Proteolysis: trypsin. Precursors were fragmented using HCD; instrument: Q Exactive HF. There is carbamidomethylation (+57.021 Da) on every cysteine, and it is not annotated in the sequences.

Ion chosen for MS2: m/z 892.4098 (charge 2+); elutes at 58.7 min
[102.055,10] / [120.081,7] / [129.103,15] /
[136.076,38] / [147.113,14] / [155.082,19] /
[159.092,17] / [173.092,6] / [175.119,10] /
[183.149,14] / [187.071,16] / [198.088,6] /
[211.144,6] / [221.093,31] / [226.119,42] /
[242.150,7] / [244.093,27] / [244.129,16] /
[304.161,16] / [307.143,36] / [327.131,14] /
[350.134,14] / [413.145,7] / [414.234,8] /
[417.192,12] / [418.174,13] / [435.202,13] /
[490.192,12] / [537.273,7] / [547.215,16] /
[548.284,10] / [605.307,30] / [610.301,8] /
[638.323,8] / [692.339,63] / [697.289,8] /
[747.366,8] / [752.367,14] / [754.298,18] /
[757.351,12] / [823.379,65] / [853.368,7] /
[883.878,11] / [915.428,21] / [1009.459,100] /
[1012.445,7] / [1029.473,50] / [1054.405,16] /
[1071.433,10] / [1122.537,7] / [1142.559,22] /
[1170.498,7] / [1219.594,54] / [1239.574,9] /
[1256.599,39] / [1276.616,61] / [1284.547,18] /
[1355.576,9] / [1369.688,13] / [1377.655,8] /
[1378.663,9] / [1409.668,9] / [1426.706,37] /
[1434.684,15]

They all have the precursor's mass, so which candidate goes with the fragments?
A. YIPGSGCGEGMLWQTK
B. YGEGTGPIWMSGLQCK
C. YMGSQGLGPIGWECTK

Candidate B: YGEGTGPIWMSGLQCK. Matching b and y ions: 1 for A, 16 for B and 1 for C.

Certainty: high, 99%
Matched peaks:
mz,ion
102.055,E immonium
129.103,y1-H2O
136.076,Y immonium
147.113,y1
155.082,int(GP)
159.092,W immonium
183.149,int(PI-CO)
187.071,int(GE)
211.144,int(PI)
221.093,b2
242.150,int(LQ)
244.093,int(GEG)
307.143,y2
350.134,b3
417.192,y3-H2O
418.174,y3-NH3
435.202,y3
490.192,b5-H2O
547.215,b6-H2O
548.284,y4
605.307,y5
610.301,y10++
692.339,y6
757.351,b8-H2O
823.379,y7
1009.459,y8
1122.537,y9
1219.594,y10
1276.616,y11
1377.655,y12
1378.663,y12 iso1
1434.684,y13